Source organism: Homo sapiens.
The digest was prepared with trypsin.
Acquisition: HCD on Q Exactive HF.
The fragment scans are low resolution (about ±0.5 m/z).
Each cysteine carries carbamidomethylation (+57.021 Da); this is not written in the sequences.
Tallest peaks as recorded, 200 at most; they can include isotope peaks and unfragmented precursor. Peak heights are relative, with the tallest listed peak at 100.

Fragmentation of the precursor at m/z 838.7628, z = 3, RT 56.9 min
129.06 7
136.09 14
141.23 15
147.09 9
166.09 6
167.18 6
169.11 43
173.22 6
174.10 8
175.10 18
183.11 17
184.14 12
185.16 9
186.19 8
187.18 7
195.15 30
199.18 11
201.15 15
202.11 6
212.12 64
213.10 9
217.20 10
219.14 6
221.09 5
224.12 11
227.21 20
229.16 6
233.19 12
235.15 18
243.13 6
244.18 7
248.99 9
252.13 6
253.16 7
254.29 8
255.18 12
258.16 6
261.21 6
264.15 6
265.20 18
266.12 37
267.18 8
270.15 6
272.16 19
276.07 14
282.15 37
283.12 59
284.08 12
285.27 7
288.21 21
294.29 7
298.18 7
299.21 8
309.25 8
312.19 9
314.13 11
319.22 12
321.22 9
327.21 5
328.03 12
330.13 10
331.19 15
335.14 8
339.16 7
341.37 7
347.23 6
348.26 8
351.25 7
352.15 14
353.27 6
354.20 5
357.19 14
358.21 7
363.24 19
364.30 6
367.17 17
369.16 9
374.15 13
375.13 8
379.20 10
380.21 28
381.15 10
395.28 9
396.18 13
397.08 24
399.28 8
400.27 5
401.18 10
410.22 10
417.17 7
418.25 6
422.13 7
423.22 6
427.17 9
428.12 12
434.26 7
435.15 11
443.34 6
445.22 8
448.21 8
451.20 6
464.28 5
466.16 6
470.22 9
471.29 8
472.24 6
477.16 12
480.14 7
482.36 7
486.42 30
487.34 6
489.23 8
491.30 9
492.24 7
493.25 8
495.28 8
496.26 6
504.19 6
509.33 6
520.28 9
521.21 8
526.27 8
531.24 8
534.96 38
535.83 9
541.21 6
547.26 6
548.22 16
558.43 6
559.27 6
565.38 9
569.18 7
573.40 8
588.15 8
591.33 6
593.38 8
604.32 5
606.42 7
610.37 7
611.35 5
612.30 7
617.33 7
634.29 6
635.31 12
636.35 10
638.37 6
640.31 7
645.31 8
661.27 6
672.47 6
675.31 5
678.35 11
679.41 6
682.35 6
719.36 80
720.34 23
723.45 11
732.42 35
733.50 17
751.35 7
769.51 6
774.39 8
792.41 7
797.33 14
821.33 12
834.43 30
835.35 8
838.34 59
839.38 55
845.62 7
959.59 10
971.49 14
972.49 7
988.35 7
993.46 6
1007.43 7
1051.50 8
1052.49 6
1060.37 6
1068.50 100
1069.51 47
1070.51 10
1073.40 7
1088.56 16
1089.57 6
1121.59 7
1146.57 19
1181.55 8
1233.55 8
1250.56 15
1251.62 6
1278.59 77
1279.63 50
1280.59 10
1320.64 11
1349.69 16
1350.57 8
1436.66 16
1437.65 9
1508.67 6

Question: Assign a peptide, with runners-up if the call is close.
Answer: NPANPAILSEASAPIPHDGNLYPR - 99%

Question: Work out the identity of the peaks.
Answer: 1068.50 is y9 | 719.36 is y6 | 1278.59 is y11 | 212.12 is b2 | 283.12 is b3 | 1279.63 is y11 13C | 1069.51 is y9 13C | 534.96 is y9++ | 266.12 is b3-NH3 | 834.43 is y7 | 486.42 is y8++ | 397.08 is b4 | 720.34 is y6 13C | 272.16 is y2 | 175.10 is y1 | 548.22 is y4 or b6-NH3 | 1349.69 is y12 | 1436.66 is y13 | 136.09 is imm(Y) | 971.49 is y8 | 477.16 is b5-NH3 | 255.18 is a3 or y2-NH3 | 678.35 is b7 | 435.15 is y3 | 379.20 is b4-H2O | 565.38 is b6 | 1437.65 is y13 13C | 369.16 is a4 | 774.39 is b8-NH3 | 1350.57 is y12 13C | 1181.55 is y10 | 531.24 is y4-NH3 | 835.35 is y7 13C | 972.49 is y8 13C | 417.17 is y3-H2O | 1007.43 is b10 | 661.27 is b7-NH3 | 679.41 is b7 13C | 547.26 is b6-H2O | 675.31 is y12++